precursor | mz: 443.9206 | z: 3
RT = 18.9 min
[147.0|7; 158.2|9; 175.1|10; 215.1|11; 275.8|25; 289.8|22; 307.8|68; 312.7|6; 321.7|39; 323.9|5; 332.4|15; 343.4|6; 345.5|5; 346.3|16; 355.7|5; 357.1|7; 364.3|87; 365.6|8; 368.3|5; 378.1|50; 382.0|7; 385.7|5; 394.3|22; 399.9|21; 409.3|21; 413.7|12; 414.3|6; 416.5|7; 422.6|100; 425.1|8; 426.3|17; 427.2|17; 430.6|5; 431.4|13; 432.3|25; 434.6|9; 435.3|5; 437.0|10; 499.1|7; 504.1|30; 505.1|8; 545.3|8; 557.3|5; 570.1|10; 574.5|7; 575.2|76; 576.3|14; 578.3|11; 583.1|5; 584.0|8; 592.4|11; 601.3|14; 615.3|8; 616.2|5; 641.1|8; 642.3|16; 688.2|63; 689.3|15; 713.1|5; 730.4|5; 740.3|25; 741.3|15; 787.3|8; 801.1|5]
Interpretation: M[Oxidation]RKPIIAGNWK
Match confidence: very high, 99%
PTMs: oxidation on M1
Theoretical neutral mass: 1328.7387 Da
Cleavages seen: 5 of 10
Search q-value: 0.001
Neutral mass: 1328.740 Da
Residues the ladder does not order: M1-K3, P4-I5, G8-W10
Assigned peaks: 147.0 y1; 504.1 y4; 575.2 y5; 688.2 y6; 432.3 b3; 642.3 b5; 321.7 b5 2+; 378.1 b6 2+; 413.7 b7 2+; 505.1 y4 isotope; 576.3 y5 isotope; 689.3 y6 isotope

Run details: Organism of origin: Trichococcus patagoniensis. Digestion was done with trypsin. Acquired on LTQ Orbitrap with CID. Fragments were measured at unit resolution, so match them within 0.5 m/z.